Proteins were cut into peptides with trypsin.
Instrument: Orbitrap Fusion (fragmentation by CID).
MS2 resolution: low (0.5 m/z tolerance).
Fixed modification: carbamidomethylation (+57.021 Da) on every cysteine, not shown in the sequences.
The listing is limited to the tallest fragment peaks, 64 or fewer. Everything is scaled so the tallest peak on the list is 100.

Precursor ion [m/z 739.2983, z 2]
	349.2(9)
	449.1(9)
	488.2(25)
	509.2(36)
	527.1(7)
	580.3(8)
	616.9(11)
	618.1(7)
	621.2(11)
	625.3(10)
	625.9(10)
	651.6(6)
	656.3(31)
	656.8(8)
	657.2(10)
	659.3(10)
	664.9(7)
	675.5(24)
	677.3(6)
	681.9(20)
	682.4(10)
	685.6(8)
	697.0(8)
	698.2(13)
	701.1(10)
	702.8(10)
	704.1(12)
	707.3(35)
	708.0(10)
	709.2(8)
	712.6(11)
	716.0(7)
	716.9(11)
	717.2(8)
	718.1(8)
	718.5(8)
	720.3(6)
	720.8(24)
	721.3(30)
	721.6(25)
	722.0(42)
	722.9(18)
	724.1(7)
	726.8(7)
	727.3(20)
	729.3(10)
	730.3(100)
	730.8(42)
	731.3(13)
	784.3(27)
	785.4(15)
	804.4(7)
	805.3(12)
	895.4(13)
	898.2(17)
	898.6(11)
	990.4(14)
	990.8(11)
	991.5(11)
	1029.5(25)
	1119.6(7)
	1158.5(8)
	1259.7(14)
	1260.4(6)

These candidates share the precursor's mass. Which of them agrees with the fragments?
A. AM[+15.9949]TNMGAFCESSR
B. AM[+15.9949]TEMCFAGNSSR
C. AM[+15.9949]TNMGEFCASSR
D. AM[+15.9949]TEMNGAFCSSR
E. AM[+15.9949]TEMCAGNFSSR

It is D, AM[+15.9949]TEMNGAFCSSR. Matching the b and y ions to the spectrum gives 5 for A, 8 for B, 7 for C, 12 for D and 8 for E.

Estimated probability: 99%
Peaks accounted for:
349.2 → y3+
449.1 → b4+
509.2 → y4+
580.3 → b5+
656.3 → y5+
677.3 → b6-NH3+
704.1 → y12++
727.3 → y6+
730.3 → p-H2O++
784.3 → y7+
785.4 → y7+ M+1
804.4 → b8-H2O+
805.3 → b8-NH3+
898.2 → y8+
1029.5 → y9+
1158.5 → y10+
1259.7 → y11+